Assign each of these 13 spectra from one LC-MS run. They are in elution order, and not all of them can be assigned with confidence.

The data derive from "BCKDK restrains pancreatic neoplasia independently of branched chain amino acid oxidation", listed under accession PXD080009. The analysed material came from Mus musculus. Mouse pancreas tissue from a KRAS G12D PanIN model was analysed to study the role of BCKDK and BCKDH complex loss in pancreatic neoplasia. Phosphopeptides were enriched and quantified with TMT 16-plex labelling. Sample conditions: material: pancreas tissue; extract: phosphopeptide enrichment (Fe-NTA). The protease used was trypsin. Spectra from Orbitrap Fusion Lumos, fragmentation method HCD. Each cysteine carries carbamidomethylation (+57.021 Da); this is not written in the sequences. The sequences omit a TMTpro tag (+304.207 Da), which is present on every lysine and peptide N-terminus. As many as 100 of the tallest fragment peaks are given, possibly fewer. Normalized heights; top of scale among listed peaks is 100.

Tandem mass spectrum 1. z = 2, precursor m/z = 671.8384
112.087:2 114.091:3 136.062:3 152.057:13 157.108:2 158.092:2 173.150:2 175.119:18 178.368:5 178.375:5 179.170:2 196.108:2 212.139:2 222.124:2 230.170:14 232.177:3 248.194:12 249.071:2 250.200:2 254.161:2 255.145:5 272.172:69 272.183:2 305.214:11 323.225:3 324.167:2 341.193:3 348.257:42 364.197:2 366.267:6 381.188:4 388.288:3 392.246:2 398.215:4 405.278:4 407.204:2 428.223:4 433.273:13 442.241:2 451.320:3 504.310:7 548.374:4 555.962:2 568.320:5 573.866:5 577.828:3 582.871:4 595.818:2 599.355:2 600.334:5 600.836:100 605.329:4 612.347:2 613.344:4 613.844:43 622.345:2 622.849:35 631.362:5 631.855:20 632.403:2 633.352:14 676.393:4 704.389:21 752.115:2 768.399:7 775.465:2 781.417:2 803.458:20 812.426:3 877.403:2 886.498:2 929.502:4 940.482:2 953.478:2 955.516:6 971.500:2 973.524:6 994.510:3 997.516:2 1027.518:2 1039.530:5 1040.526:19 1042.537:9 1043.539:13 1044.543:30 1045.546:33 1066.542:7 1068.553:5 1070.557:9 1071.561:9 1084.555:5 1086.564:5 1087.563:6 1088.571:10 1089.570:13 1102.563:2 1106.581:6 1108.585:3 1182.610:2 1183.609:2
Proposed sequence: QAEAVTS[+79.9663]PR
Assignment confidence: 0.98
Chemical formula: C47[13C]7H93N14[15N]2O21P
Ion assignments: {"immonium R-17": 112.087, "y1-18": 157.108, "y1-17": 158.092, "y1": 175.119, "y2-18": 254.161, "y2-17": 255.145, "y2": 272.172, "cleaved tag": 305.214, "y3-98": 341.193, "a1": 405.278, "b1": 433.273, "y4-98": 442.241, "b2": 504.310, "y6-98": 612.347, "parent-98^2+": 622.849, "b3": 633.352, "a4": 676.393, "b4": 704.389, "a5": 775.465, "b5": 803.458, "y8-98": 812.426, "b6-18": 886.498, "b7-98": 973.524}

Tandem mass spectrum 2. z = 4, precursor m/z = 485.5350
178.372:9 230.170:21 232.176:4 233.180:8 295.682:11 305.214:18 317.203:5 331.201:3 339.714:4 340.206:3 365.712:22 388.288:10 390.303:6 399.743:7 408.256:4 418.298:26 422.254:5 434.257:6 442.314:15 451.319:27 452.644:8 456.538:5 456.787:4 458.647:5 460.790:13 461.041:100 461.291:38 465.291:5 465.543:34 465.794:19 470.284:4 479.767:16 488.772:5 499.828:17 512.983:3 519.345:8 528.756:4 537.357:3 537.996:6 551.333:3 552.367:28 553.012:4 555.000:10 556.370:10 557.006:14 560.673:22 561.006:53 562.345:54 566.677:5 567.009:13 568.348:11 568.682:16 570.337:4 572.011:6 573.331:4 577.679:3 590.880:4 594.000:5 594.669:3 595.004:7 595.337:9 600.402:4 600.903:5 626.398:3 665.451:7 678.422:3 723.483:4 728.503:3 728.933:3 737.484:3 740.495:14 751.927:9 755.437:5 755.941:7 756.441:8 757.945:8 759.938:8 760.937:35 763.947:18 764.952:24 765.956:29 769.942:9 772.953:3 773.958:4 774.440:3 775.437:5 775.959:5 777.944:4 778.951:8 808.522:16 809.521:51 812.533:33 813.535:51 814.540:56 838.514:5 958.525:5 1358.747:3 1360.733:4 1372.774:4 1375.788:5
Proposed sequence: ERAS[+79.9663]LDKK
Assignment confidence: 0.99
Chemical formula: C63[13C]21H147N16[15N]6O26P
Ion assignments: {"b2^2+": 295.682, "cleaved tag": 305.214, "b3^2+": 331.201, "b4-98^2+": 365.712, "b5-98^2+": 422.254, "b1": 434.257, "y2^2+": 442.314, "y1": 451.319, "parent-98^4+": 461.041, "parent-98^4+ 13C": 461.291, "b6-98^2+": 479.767, "y3^2+": 499.828, "b6^2+": 528.756, "y4^2+": 556.370, "b2-17": 573.331, "y5-98^2+": 590.880, "y6-98^2+": 626.398, "b6-98": 958.525}

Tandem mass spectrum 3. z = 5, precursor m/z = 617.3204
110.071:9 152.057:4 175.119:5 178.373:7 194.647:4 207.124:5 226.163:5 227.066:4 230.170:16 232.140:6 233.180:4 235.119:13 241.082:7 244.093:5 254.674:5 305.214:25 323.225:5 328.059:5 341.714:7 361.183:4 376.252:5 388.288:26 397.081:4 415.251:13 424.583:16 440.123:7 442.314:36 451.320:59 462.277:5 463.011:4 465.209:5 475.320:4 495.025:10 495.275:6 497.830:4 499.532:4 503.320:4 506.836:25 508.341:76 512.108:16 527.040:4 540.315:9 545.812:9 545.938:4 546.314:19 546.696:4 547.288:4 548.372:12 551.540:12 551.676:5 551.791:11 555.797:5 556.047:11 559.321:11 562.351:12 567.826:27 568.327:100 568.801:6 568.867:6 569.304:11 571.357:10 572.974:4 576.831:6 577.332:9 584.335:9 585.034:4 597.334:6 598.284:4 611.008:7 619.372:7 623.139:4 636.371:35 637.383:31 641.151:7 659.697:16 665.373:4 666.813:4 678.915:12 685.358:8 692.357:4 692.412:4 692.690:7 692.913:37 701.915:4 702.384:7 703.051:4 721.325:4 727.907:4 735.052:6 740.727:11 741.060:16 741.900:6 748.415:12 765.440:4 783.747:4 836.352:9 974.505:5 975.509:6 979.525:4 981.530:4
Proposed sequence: AAGS[+79.9663]KEHIPHTEQQDQEGK
Assignment confidence: 0.99
Chemical formula: C110[13C]21H212N31[15N]6O45P
Ion assignments: {"immonium H": 110.071, "y1^2+": 226.163, "y2^2+": 254.674, "cleaved tag": 305.214, "b1": 376.252, "y1": 451.320, "int(PHTE)": 465.209, "b5-98^2+": 503.320, "y2": 508.341, "y7^2+": 568.801, "b10^3+": 572.974, "y3-18": 619.372, "b7-98^2+": 636.371, "y3": 637.383, "b7^2+": 685.358, "b13^3+": 692.357, "b13^3+ 13C": 692.690, "b8-98^2+": 692.913, "int(PHTEQQ)": 721.325, "b8^2+": 741.900, "y4-17": 748.415, "y4": 765.440}

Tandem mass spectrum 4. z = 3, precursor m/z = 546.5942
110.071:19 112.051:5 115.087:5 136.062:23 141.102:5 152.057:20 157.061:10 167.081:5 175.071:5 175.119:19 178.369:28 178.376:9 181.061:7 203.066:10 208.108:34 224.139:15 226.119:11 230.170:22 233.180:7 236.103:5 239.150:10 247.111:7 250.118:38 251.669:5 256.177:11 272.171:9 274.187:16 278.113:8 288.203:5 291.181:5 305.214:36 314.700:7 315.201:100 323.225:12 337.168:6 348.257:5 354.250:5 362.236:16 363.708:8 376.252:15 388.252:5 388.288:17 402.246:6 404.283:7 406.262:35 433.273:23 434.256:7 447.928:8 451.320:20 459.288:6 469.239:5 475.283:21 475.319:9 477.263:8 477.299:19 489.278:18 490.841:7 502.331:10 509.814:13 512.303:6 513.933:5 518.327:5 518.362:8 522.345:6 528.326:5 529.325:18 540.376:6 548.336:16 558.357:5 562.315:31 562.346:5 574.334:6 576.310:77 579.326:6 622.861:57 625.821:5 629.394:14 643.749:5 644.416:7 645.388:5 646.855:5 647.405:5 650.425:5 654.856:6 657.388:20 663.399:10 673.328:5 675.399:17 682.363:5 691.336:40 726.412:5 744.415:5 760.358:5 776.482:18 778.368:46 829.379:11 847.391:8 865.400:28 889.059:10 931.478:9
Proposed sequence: TSS[+79.9663]LSSDSSNLR
Assignment confidence: 0.50
Competing matches: TS[+79.9663]SLSSDSSNLR [0.45]
Ion assignments under the best match: {"y1": 175.119, "y2": 288.203, "cleaved tag": 305.214, "y6-18^2+": 337.168, "y3": 402.246, "b1": 406.262, "b2-18": 475.283, "y4": 489.278, "parent-98^3+": 513.933, "b3-98": 562.315, "y5": 576.310, "y6-18": 673.328, "b4-98": 675.399, "y6": 691.336, "y7-18": 760.358, "y7": 778.368, "y8-18": 847.391, "y8": 865.400}

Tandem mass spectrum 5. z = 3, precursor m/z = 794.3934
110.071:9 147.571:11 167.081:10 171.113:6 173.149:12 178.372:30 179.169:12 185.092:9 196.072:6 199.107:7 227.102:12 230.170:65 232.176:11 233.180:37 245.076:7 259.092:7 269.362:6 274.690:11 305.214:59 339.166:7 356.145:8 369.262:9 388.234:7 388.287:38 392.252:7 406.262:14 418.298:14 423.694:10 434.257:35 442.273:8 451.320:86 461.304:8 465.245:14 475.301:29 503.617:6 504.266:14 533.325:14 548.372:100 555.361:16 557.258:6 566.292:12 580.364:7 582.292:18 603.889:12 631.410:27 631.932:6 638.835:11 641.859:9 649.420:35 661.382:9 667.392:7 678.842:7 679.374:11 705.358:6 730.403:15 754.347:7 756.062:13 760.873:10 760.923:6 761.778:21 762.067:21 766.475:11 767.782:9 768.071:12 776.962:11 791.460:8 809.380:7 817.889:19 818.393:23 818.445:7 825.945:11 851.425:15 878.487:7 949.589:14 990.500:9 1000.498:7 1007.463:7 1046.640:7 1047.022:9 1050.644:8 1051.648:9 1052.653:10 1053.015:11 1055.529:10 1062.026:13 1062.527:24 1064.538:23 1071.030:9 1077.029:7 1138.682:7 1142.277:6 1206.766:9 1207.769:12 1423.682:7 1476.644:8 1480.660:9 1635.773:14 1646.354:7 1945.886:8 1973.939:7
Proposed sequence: CTLGDRSS[+79.9663]LENDTPK
Assignment confidence: 0.60
Competing matches: CTLGDRS[+79.9663]SLENDTPK [0.40]
Ion assignments under the best match: {"y2^2+": 274.690, "cleaved tag": 305.214, "y1": 451.320, "b1": 465.245, "b6^2+": 504.266, "y2": 548.372, "b2": 566.292, "b8-98^2+": 582.292, "y3-18": 631.410, "b9-98^2+": 638.835, "y3": 649.420, "b3": 679.374, "b12-98^2+": 817.889, "b12-98^2+ 13C": 818.393, "b5": 851.425, "y5": 878.487, "b6-17": 990.500}

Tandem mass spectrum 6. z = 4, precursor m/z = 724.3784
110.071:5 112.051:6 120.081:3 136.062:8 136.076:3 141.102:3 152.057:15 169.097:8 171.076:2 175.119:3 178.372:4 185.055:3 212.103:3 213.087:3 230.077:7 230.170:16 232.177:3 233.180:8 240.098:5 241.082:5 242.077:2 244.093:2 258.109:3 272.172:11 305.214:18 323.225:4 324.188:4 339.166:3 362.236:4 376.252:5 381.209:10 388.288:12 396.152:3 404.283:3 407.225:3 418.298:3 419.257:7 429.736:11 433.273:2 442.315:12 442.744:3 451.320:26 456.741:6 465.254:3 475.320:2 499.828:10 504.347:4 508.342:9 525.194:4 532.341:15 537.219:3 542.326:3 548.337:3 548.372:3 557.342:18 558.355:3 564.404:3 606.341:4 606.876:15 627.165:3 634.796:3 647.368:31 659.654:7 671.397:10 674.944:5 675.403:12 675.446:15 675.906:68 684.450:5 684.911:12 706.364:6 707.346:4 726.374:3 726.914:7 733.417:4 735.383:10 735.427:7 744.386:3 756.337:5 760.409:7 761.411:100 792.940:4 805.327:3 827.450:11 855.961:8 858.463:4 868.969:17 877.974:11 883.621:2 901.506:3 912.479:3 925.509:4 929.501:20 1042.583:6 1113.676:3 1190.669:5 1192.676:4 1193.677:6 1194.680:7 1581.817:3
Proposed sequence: GGIDNPAITS[+79.9663]DQEVDDKK
Assignment confidence: 0.95
Chemical formula: C102[13C]21H204N25[15N]6O45P
Ion assignments: {"int(PA-28)": 141.102, "int(PA)": 169.097, "int(NP)": 212.103, "int(DN)": 230.077, "int(QE-18)": 240.098, "int(DQ)": 244.093, "int(QE)": 258.109, "cleaved tag": 305.214, "b1": 362.236, "b2": 419.257, "y2^2+": 442.315, "y1": 451.320, "y3^2+": 499.828, "a3": 504.347, "b3": 532.341, "y4-18^2+": 548.337, "y4^2+": 557.342, "y5^2+": 606.876, "b4": 647.368, "y6^2+": 671.397, "y7-17^2+": 726.914, "a5": 733.417, "y7^2+": 735.427, "b5-17": 744.386, "b5": 761.411, "y8^2+": 792.940, "y9-98^2+": 827.450, "b6": 858.463, "y10-98^2+": 877.974, "y2": 883.621, "a7": 901.506, "b7-17": 912.479, "b7": 929.501, "b8": 1042.583, "y4": 1113.676}

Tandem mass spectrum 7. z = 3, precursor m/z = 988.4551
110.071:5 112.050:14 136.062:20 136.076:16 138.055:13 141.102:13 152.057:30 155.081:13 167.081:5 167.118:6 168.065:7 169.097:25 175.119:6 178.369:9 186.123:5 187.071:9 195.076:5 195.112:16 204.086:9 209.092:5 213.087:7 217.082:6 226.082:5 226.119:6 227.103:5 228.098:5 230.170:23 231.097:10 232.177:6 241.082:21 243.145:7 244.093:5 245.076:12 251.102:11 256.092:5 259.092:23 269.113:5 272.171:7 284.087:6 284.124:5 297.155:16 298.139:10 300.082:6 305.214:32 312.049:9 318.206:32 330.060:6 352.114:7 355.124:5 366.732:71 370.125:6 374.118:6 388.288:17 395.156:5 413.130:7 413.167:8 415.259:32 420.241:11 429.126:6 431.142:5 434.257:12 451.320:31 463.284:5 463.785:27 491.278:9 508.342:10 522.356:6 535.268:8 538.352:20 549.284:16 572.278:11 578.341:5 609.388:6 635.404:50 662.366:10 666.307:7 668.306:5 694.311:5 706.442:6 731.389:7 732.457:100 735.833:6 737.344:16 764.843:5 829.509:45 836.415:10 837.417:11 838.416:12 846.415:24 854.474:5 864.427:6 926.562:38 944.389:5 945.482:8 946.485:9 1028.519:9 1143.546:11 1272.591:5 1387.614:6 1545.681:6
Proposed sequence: EDLS[+79.9663]DVT[+79.9663]DEDTGPAQPPPPSK
Assignment confidence: 0.60
Competing matches: EDLS[+79.9663]DVTDEDT[+79.9663]GPAQPPPPSK [0.35]; EDLSDVT[+79.9663]DEDT[+79.9663]GPAQPPPPSK [0.05]
Ion assignments under the best match: {"int(PA-28)": 141.102, "int(GP)": 155.081, "int(PP-28)": 167.118, "int(PA)": 169.097, "int(PP)": 195.112, "int(DT)": 217.082, "int(QP)": 226.119, "int(DE)": 245.076, "int(PAQ)": 297.155, "cleaved tag": 305.214, "y3^2+": 318.206, "y4^2+": 366.732, "y5^2+": 415.259, "b1": 434.257, "y1": 451.320, "y6^2+": 463.785, "y2": 538.352, "b2": 549.284, "y3": 635.404, "b3": 662.366, "b4-98": 731.389, "y4": 732.457, "y5": 829.509, "b5-98": 846.415, "y6": 926.562, "b5": 944.389, "b6-98": 945.482, "b6-98 13C": 946.485}

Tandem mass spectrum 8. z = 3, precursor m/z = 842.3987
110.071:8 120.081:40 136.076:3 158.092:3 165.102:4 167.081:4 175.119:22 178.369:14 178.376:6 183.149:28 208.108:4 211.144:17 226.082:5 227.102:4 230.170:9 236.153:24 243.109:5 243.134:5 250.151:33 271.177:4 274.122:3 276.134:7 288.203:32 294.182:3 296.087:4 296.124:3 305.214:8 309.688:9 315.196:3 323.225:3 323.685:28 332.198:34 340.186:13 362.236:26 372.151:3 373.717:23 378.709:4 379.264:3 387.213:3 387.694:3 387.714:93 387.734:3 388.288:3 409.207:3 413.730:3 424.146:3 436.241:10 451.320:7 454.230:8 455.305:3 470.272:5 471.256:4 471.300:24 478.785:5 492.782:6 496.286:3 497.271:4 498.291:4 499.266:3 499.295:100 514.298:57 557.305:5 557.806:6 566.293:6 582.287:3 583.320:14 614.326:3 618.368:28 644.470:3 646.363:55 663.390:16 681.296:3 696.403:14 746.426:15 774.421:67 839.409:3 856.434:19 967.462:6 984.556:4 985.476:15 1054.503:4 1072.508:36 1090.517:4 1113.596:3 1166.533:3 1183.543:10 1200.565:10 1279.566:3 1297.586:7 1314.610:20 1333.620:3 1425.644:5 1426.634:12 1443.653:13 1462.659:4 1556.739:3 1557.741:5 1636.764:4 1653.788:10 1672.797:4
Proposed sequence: GHFQPLENQSECLS[+79.9663]PELR
Assignment confidence: 0.99
Chemical formula: C99[13C]7H167N28[15N]2O37PS
Ion assignments: {"immonium H": 110.071, "immonium F": 120.081, "y1-17": 158.092, "y1": 175.119, "int(PL-28)": 183.149, "int(PL)": 211.144, "int(PE)": 227.102, "int(NQ)": 243.109, "int(LE)": 243.134, "b2^2+": 250.151, "y2-17": 271.177, "int(CL)": 274.122, "int(FQ)": 276.134, "y2": 288.203, "cleaved tag": 305.214, "b3^2+": 323.685, "int(PLE)": 340.186, "b1": 362.236, "int(ENQ)": 372.151, "b4-18^2+": 378.709, "b4^2+": 387.714, "b5^2+": 436.241, "int(PLEN)": 454.230, "a2": 471.300, "b6^2+": 492.782, "y4-18": 496.286, "y4-17": 497.271, "b2": 499.295, "y4": 514.298, "b7^2+": 557.305, "b7^2+ 13C": 557.806, "int(PLENQ)": 582.287, "y5-98": 583.320, "b8^2+": 614.326, "a3": 618.368, "b3": 646.363, "y5": 681.296, "y6-98": 696.403, "a4": 746.426, "b4": 774.421, "y7-98": 856.434, "b6": 984.556, "y8-98": 985.476, "y9-98": 1072.508, "b7": 1113.596, "y10-98": 1200.565, "y11-98": 1314.610, "y12-98": 1443.653, "y13-98": 1556.739, "y14-98": 1653.788}

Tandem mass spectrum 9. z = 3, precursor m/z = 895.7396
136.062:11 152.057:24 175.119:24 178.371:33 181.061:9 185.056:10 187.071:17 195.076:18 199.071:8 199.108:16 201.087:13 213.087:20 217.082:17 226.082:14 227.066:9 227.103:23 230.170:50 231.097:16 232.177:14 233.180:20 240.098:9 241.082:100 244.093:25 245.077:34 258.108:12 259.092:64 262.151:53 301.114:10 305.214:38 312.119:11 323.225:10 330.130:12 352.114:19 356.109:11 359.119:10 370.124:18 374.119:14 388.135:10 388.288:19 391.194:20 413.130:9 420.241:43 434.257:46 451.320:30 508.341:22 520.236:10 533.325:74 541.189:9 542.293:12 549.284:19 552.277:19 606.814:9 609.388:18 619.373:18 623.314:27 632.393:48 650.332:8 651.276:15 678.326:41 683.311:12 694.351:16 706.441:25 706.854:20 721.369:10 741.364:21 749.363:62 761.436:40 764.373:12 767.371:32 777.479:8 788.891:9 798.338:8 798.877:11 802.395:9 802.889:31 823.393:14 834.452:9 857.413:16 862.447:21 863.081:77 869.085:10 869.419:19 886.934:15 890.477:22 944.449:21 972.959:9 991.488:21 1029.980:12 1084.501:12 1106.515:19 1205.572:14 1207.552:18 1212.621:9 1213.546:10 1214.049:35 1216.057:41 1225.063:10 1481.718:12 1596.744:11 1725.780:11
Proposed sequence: DEEALEDS[+79.9663]AEEKMEESR
Assignment confidence: 0.99
Chemical formula: C94[13C]14H176N23[15N]4O47PS
Ion assignments: {"y1": 175.119, "y2": 262.151, "cleaved tag": 305.214, "int(EEA-18)": 312.119, "int(EEA)": 330.130, "y3": 391.194, "b1": 420.241, "y4": 520.236, "y6^2+": 542.293, "b2": 549.284, "y7^2+": 606.814, "a3": 650.332, "y5": 651.276, "b3": 678.326, "y9^2+": 706.854, "a4": 721.369, "y10-98^2+": 741.364, "b4": 749.363, "y11-98^2+": 798.877, "a5": 834.452, "b5": 862.447, "parent-98^3+": 863.081, "b6": 991.488, "y16-98^2+": 1084.501, "b7": 1106.515, "y7": 1212.621, "y10-98": 1481.718, "y11-98": 1596.744, "y12-98": 1725.780}

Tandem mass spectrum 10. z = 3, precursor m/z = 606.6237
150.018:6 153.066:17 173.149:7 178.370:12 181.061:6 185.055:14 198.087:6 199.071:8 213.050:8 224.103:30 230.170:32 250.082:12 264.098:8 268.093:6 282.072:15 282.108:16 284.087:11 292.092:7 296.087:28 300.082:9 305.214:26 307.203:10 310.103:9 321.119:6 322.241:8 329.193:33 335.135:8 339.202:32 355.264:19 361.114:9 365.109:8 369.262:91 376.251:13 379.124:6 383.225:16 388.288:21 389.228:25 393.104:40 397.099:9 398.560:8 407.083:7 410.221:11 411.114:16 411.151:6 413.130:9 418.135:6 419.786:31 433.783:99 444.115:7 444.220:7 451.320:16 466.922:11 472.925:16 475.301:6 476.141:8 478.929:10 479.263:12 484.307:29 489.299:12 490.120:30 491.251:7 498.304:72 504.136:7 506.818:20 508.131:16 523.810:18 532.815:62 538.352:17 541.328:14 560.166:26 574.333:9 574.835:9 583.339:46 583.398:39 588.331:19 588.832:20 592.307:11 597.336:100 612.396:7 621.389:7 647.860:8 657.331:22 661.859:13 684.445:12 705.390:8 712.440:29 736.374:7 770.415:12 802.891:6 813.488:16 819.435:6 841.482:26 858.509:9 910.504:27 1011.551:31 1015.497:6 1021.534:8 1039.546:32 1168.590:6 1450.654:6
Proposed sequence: AM[+15.9949]S[+79.9663]LNMLNVDGPR
Assignment confidence: 0.90
Chemical formula: C66[13C]7H126N19[15N]2O26PS2
Ion assignments: {"cleaved tag": 305.214, "y3": 329.193, "b1": 376.251, "y4": 444.220, "b3-98": 592.307, "y6": 657.331, "b4-98": 705.390, "y7": 770.415, "b5-98": 819.435, "y9": 1015.497}

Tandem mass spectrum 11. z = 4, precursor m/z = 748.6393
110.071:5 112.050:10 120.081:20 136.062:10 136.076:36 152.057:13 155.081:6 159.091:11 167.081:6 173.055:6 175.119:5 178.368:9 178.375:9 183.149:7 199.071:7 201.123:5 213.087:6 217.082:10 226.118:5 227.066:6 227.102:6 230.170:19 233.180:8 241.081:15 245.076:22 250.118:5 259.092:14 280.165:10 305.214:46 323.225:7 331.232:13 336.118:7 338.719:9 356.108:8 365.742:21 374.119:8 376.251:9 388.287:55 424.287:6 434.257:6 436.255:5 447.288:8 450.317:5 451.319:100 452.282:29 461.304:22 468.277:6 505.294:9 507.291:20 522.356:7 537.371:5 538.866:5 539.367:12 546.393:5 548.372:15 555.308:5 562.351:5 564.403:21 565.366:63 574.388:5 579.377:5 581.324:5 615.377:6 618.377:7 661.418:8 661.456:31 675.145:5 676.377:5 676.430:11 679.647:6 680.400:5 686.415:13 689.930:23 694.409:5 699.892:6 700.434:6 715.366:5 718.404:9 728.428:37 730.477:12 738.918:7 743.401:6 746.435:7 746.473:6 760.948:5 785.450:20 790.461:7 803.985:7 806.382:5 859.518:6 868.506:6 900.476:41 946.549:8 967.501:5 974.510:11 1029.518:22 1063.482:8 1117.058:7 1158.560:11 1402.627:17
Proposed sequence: FLYGDEEEDIKSES[+79.9663]PLK
Assignment confidence: 0.99
Chemical formula: C113[13C]21H211N22[15N]6O45P
Ion assignments: {"immonium F": 120.081, "immonium Y": 136.076, "int(GD)": 173.055, "int(SE-18)": 199.071, "int(SE)": 217.082, "int(DE-18)": 227.066, "int(EE-18)": 241.081, "int(DE)": 245.076, "int(EE)": 259.092, "cleaved tag": 305.214, "y3^2+": 331.232, "int(YGD)": 336.118, "int(DEE-18)": 356.108, "y4-98^2+": 365.742, "int(DEE)": 374.119, "a1": 424.287, "y1": 451.319, "b1": 452.282, "a2": 537.371, "y2-18": 546.393, "y2": 564.403, "b2": 565.366, "int(DIK)": 661.418, "y3": 661.456, "y7-98^2+": 689.930, "a3": 700.434, "b3": 728.428, "y4-98": 730.477, "y7^2+": 738.918, "y8-98^2+": 746.473, "b4": 785.450, "int(EDIK)": 790.461, "y9-98^2+": 803.985, "y5-98": 859.518, "y10-98^2+": 868.506, "b5": 900.476, "y6-98": 946.549, "b11^2+": 974.510, "b6": 1029.518, "b14-98^2+": 1117.058, "b7": 1158.560, "b9": 1402.627}

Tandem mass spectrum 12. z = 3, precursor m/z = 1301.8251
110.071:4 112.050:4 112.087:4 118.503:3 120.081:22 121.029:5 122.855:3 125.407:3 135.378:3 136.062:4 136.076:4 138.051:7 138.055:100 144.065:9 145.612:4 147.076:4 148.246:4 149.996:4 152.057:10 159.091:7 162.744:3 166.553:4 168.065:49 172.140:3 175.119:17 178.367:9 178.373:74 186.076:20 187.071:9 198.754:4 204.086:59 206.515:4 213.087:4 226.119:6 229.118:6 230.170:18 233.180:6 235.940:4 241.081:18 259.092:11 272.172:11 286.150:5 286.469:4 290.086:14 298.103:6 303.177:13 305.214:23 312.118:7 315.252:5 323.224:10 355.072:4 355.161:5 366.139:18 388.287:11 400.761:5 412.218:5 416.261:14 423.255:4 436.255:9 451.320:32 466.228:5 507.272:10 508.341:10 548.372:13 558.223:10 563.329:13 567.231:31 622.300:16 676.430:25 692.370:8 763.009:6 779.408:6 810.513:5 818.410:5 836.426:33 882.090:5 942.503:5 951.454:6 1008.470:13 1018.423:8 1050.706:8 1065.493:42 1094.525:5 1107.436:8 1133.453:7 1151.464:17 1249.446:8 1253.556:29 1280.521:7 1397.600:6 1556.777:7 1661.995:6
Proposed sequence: SDDTS[+79.9663]DEDFVEEAGEEDGGS[+79.9663]DGMGGDGSEFLQR
Assignment confidence: 0.55
Competing matches: SDDT[+79.9663]SDEDFVEEAGEEDGGS[+79.9663]DGMGGDGSEFLQR [0.30]
Ion assignments under the best match: {"immonium R-17": 112.087, "immonium F": 120.081, "y1": 175.119, "y2-17": 286.150, "y2": 303.177, "cleaved tag": 305.214, "y3": 416.261, "b2": 507.272, "y4": 563.329, "b3": 622.300, "y5": 692.370, "y6": 779.408, "y7-18": 818.410, "y7": 836.426, "y8": 951.454, "y9": 1008.470, "y10": 1065.493, "b8-98": 1151.464, "b8": 1249.446, "y12": 1253.556, "b10-98": 1397.600}

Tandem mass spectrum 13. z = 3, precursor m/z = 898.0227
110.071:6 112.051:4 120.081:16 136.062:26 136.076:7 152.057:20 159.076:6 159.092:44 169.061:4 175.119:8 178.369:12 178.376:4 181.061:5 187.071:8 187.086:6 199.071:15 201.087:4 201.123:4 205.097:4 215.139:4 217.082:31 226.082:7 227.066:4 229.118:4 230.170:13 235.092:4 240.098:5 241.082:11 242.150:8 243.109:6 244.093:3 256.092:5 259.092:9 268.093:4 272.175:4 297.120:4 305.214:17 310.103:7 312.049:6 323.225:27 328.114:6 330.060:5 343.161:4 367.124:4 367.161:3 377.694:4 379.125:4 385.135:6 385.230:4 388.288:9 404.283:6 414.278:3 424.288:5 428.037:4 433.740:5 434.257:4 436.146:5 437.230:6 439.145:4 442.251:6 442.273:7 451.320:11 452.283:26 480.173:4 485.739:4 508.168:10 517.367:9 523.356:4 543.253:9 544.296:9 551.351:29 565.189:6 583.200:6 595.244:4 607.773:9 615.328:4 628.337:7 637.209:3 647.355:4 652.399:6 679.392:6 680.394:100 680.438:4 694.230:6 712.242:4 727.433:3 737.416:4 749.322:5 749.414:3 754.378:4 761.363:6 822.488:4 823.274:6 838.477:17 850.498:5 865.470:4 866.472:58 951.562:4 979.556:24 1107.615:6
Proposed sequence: FVEWLQNAEEES[+79.9663]ES[+79.9663]EGEES
Assignment confidence: 0.70
Competing matches: FVEWLQNAEEES[+79.9663]ESEGEES[+79.9663] [0.10]; FVEWLQNAEEESES[+79.9663]EGEES[+79.9663] [0.10]
Ion assignments under the best match: {"immonium F": 120.081, "immonium W": 159.092, "y2-18": 217.082, "y2": 235.092, "cleaved tag": 305.214, "a1": 424.288, "b1": 452.283, "a2": 523.356, "b2": 551.351, "a3": 652.399, "b3": 680.394, "a4": 838.477, "b4": 866.472, "a5": 951.562, "b5": 979.556, "b6": 1107.615}